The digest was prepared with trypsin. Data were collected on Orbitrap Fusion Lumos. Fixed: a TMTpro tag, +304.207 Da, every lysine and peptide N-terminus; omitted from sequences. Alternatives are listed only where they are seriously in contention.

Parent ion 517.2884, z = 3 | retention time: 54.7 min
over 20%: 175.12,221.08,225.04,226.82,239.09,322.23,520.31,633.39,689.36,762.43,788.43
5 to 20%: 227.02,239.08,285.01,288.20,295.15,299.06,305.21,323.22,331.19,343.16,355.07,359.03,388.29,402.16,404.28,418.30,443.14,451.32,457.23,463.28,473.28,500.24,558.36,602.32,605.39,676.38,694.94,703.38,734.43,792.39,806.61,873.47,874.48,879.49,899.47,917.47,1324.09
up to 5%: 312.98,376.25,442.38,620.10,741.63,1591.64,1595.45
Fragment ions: y1 175.12; y2 288.20; y4 473.28; y5 602.32; y6 689.36; y7 788.43; y8 917.47; b1 376.25; b2 463.28; b3 520.31; b4 633.39; b5 762.43; a4 605.39; a5 734.43; int. SENA 402.16; whole tag 305.21
Candidate peptides:
  ASGLEVSENAIR | very strong, 99%
Mods: only the fixed ones
Theoretical neutral mass: 1548.8432 Da
Precursor mass error: +0.1 ppm
Cleavages seen: 10 of 11
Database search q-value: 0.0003
Measured neutral mass: 1548.843 Da